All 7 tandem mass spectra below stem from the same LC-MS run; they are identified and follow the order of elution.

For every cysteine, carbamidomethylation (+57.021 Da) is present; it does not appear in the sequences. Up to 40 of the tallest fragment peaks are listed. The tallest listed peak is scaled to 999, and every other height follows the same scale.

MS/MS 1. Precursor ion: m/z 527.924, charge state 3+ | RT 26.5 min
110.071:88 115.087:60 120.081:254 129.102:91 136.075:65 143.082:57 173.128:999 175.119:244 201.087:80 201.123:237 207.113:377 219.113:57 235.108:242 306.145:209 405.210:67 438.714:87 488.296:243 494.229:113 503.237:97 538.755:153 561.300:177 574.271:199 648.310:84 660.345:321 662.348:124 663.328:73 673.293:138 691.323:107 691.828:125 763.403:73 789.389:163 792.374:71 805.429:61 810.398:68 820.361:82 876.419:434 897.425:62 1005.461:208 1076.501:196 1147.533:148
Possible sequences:
  SLSFAAESEGDGQKR (0.99)
Molecular formula: C65H104N20O26; Matched intensity: 80%; Bond coverage: 9 of 14; Protein's organism: Toxoplasma gondii; Measured neutral mass: 1580.750 Da
Labelled peaks: [(175.119, "y1"), (488.296, "y4"), (660.345, "y6"), (789.389, "y7"), (876.419, "y8"), (438.714, "y8(2+)"), (1005.461, "y9"), (503.237, "y9(2+)"), (1076.501, "y10"), (538.755, "y10(2+)"), (1147.533, "y11"), (574.271, "y11(2+)"), (691.323, "y13(2+)"), (201.123, "b2"), (494.229, "y9-H2O(2+)"), (173.128, "a2"), (115.087, "internal AA-CO"), (143.082, "internal AA"), (201.087, "internal AE"), (207.113, "internal SF-CO"), (219.113, "internal FA"), (235.108, "internal SF"), (306.145, "internal SFA"), (120.081, "imm F"), (691.828, "y13(2+) iso1")]

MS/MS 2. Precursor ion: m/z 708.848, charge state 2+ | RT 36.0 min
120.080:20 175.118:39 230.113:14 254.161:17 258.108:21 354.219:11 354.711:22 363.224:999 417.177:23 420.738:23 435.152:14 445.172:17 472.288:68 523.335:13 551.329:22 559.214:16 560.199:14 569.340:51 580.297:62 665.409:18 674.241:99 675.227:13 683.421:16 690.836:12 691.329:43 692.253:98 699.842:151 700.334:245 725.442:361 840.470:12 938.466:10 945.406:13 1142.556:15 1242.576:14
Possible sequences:
  QEGFDDPRPSLR (0.90)
Molecular formula: C60H93N19O21; Matched intensity: 93%; Bond coverage: 5 of 11; Protein's organism: Toxoplasma gondii; Measured neutral mass: 1415.681 Da
Labelled peaks: [(175.118, "y1"), (472.288, "y4"), (725.442, "y6"), (363.224, "y6(2+)"), (840.470, "y7"), (420.738, "y7(2+)"), (580.297, "y10(2+)"), (258.108, "b2"), (692.253, "b6"), (945.406, "b8"), (1242.576, "b11"), (354.219, "y6-H2O(2+)"), (354.711, "y6-NH3(2+)"), (938.466, "y8-NH3"), (1142.556, "y10-NH3"), (445.172, "b4-NH3"), (559.214, "b5-H2O"), (560.199, "b5-NH3"), (674.241, "b6-H2O"), (675.227, "b6-NH3"), (230.113, "a2"), (699.842, "precursor-H2O(2+)"), (700.334, "precursor-NH3(2+)"), (254.161, "internal PR"), (435.152, "internal GFDD"), (551.329, "internal PRPSL"), (120.080, "imm F")]

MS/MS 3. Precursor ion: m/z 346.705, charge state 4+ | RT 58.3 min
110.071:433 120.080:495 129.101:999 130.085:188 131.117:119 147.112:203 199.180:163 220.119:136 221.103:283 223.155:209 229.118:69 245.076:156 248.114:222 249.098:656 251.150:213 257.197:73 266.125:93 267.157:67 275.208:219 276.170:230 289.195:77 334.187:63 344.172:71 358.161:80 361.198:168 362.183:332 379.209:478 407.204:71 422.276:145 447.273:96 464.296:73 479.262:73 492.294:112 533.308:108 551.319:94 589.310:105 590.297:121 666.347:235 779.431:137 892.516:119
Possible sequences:
  ILQHLIDEFKK (0.99)
Molecular formula: C65H106N16O17; Matched intensity: 56%; Bond coverage: 7 of 10; Protein's organism: Toxoplasma gondii; Measured neutral mass: 1382.791 Da
Labelled peaks: [(147.112, "y1"), (275.208, "y2"), (422.276, "y3"), (551.319, "y4"), (666.347, "y5"), (779.431, "y6"), (892.516, "y7"), (492.294, "b4"), (129.101, "y1-H2O"), (130.085, "y1-NH3"), (257.197, "y2-H2O"), (533.308, "y4-H2O"), (267.157, "y4-H2O(2+)"), (199.180, "a2"), (464.296, "a4"), (358.161, "internal IDE"), (379.209, "internal LQH"), (479.262, "internal HLID"), (110.071, "imm H"), (120.080, "imm F")]

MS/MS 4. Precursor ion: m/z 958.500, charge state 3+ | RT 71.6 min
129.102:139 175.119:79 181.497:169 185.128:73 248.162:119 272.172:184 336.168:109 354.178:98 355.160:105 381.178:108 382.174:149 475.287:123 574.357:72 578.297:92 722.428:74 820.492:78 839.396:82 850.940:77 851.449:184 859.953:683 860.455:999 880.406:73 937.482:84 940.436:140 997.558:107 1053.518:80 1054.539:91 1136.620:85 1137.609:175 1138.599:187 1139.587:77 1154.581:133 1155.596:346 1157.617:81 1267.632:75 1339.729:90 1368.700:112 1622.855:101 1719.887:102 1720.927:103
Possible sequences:
  LAASKPNADSVTPPADTTNTTVFVGGLTK (0.90)
Molecular formula: C125H205N33O44; Matched intensity: 60%; Bond coverage: 8 of 28; Protein's organism: Toxoplasma gondii; Measured neutral mass: 2872.478 Da
Labelled peaks: [(248.162, "y2"), (475.287, "y5"), (574.357, "y6"), (820.492, "y8"), (1136.620, "y11"), (859.953, "y17(2+)"), (185.128, "b2"), (1054.539, "b11"), (1155.596, "b12"), (578.297, "b12(2+)"), (129.102, "y1-H2O"), (850.940, "y17-H2O(2+)"), (851.449, "y17-NH3(2+)"), (937.482, "b10-H2O"), (1137.609, "b12-H2O"), (1719.887, "b18-H2O"), (381.178, "internal PPAD"), (860.455, "y17(2+) iso1")]

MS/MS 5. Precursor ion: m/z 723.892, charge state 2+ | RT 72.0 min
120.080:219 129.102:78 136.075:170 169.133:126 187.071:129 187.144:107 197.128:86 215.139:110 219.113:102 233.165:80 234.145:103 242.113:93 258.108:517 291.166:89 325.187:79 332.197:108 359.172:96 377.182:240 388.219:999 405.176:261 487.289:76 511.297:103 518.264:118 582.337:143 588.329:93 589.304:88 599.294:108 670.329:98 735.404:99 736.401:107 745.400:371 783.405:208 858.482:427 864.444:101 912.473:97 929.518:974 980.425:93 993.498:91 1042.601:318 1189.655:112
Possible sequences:
  ADAFIALYANHLK (0.99)
Molecular formula: C68H103N17O18; Matched intensity: 59%; Bond coverage: 8 of 12; Protein's organism: Toxoplasma gondii; Measured neutral mass: 1445.769 Da
Labelled peaks: [(511.297, "y4"), (582.337, "y5"), (745.400, "y6"), (858.482, "y7"), (929.518, "y8"), (1042.601, "y9"), (1189.655, "y10"), (187.071, "b2"), (258.108, "b3"), (405.176, "b4"), (518.264, "b5"), (589.304, "b6"), (129.102, "y1-H2O"), (377.182, "a4"), (219.113, "internal AF"), (332.197, "internal AFI"), (120.080, "imm F"), (136.075, "imm Y")]

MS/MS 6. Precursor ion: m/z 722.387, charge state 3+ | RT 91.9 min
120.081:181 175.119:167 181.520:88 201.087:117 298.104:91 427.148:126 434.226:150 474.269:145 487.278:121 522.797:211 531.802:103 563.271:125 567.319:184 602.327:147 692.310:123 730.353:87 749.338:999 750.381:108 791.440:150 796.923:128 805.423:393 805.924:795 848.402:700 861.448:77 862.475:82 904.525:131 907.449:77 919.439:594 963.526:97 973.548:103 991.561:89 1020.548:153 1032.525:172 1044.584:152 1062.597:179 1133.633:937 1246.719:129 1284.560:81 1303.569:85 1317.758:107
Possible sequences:
  ILEAVHGALSAALAVGEETGEK (0.99)
Molecular formula: C94H157N25O33; Matched intensity: 65%; Bond coverage: 11 of 21; Protein's organism: Toxoplasma gondii; Measured neutral mass: 2164.139 Da
Labelled peaks: [(434.226, "y4"), (563.271, "y5"), (692.310, "y6"), (749.338, "y7"), (848.402, "y8"), (919.439, "y9"), (1032.525, "y10"), (791.440, "b8"), (904.525, "b9"), (991.561, "b10"), (1062.597, "b11"), (531.802, "b11(2+)"), (1133.633, "b12"), (567.319, "b12(2+)"), (1246.719, "b13"), (1317.758, "b14"), (861.448, "y18-NH3(2+)"), (973.548, "b10-H2O"), (487.278, "b10-H2O(2+)"), (1044.584, "b11-H2O"), (522.797, "b11-H2O(2+)"), (201.087, "internal EA")]

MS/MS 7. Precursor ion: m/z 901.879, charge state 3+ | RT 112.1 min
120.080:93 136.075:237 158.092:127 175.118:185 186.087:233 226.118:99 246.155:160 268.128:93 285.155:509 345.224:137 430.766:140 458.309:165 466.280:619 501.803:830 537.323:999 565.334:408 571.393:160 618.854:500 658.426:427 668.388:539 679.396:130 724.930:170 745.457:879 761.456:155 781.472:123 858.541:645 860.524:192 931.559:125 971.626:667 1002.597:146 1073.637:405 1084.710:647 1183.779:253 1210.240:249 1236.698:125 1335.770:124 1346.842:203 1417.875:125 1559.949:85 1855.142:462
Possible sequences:
  NAVPPTVAVPVVAAAYVLILSSLLVAR (0.99)
Molecular formula: C127H215N31O33; Matched intensity: 56%; Bond coverage: 17 of 26; Protein's organism: Toxoplasma gondii; Measured neutral mass: 2702.615 Da
Labelled peaks: [(175.118, "y1"), (246.155, "y2"), (345.224, "y3"), (458.309, "y4"), (571.393, "y5"), (658.426, "y6"), (745.457, "y7"), (858.541, "y8"), (971.626, "y9"), (1084.710, "y10"), (1183.779, "y11"), (1346.842, "y12"), (1417.875, "y13"), (1559.949, "y15"), (1855.142, "y18"), (1210.240, "y24(2+)"), (186.087, "b2"), (285.155, "b3"), (268.128, "b3-NH3"), (158.092, "a2"), (565.334, "internal PPTVAV"), (136.075, "imm Y")]

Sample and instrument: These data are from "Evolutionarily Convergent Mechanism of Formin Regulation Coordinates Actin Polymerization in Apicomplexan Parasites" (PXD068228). Sample from Toxoplasma gondii ME49. The sample: strain: ME49; extract: in-gel tryptic digest. Protein digestion was performed with trypsin. Instrument = Orbitrap Eclipse.